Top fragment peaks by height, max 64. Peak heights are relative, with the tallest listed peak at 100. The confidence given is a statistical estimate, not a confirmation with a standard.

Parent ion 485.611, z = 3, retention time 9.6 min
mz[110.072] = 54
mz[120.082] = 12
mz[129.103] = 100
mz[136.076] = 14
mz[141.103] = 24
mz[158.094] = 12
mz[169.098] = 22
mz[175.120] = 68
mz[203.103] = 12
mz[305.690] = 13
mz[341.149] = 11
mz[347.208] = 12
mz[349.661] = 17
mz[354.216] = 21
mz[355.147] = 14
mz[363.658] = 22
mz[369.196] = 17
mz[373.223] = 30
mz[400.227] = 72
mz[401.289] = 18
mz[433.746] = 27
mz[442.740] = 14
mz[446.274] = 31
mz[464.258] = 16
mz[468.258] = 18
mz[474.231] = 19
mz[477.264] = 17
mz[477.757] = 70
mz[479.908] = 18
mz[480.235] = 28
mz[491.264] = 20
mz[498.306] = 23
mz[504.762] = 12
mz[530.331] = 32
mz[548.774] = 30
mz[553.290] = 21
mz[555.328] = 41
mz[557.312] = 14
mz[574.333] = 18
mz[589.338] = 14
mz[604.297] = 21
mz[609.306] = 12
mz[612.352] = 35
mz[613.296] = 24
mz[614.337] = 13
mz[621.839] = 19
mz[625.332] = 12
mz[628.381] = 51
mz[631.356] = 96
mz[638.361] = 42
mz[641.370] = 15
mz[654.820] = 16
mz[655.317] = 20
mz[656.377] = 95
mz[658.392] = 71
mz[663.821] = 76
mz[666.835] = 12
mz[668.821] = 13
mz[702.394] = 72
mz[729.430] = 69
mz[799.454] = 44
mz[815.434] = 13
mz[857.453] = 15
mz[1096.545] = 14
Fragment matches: [(175.120, "y1"), (446.274, "y4"), (574.333, "y5"), (631.356, "y6"), (702.394, "y7"), (400.227, "y8^2"), (498.306, "b4"), (555.328, "b5"), (656.377, "b6"), (158.094, "y1-NH3"), (557.312, "y5-NH3"), (120.082, "b2-NH3^2"), (638.361, "b6-H2O"), (628.381, "a6")]
Candidate: RVLEGTPAGQTVAR
Estimated confidence: firm, 99%
Taxon: Acididesulfobacillus acetoxydans
Neutral mass: 1453.811 Da
Order not fixed by the main ion series: R1-E4, T11-A13
Another precursor seems to contribute: KTEDDHAQELLR/3 at m/z 485.58, with y3 401.289, y4 530.331, y5 658.392, y6 729.430, y9 1096.545

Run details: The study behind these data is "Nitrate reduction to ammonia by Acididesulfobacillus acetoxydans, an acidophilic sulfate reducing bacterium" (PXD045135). Source species: Acididesulfobacillus acetoxydans. Conditions of this sample: strain: DSM 29876; material: cells; medium: anoxic basal medium with glycerol and yeast extract; time: mid-exponential phase; treatment: nitrate as electron acceptor (20 mM nitrate). enzyme=trypsin. Spectra were acquired by HCD fragmentation; the instrument was Orbitrap Exploris 480.